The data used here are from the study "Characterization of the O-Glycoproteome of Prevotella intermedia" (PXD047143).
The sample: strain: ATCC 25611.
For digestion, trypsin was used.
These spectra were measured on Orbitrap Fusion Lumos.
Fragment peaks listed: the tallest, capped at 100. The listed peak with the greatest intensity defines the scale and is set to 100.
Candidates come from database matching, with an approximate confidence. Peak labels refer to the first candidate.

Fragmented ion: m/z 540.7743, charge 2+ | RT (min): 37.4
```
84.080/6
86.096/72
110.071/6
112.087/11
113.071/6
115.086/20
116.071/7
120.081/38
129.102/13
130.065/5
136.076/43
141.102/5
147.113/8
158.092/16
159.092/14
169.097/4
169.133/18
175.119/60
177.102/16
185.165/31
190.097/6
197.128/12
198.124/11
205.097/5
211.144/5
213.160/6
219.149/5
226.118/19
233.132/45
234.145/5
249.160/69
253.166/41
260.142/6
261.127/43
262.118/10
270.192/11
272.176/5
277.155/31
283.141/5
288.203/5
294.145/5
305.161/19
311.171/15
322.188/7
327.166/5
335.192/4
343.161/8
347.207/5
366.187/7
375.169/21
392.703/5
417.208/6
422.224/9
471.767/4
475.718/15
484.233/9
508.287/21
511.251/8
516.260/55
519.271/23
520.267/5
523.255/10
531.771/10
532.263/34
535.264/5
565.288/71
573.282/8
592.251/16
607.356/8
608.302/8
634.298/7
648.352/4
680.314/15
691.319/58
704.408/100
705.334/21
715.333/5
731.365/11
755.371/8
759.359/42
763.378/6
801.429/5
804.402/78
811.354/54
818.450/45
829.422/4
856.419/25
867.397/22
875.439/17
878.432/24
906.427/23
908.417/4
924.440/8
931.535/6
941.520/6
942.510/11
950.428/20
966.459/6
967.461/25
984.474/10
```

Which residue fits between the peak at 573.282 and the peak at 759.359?
Delta = 186.077; match: tryptophan (W) (residue mass 186.079).

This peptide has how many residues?
8 residues.

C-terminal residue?
Arginine, i.e. R.

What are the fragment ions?
175.12 y1 +R; 322.19 y2 +F; 565.29 y4 +GW; 680.31 y5 +D; 811.35 y6 +M; 967.46 y7 +R; 484.23 y7^2; 270.19 b2 +LR; 516.26 b4 +MD; 573.28 b5 +G; 759.36 b6 +W; 906.43 b7 +F; 158.09 y1-NH3; 305.16 y2-NH3; 950.43 y7-NH3; 475.72 y7-NH3^2; 253.17 b2-NH3; 731.37 a6; 878.43 a7; 531.77 prec-H2O^2; 532.26 prec-NH3^2; 86.10 imm. L/I; 112.09 imm. R-NH3; 120.08 imm. F; 159.09 imm. W

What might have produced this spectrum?
#1 LRMDGWFR - almost certain, 99%
Apparently also in the isolation window: M[+15.9949]LNPVGYLR, charge 2, m/z 539.79; its peaks: 261.13 b2; 288.20 y2; 375.17 b3; 508.29 y4; 607.36 y5; 704.41 y6; 818.45 y7; 931.54 y8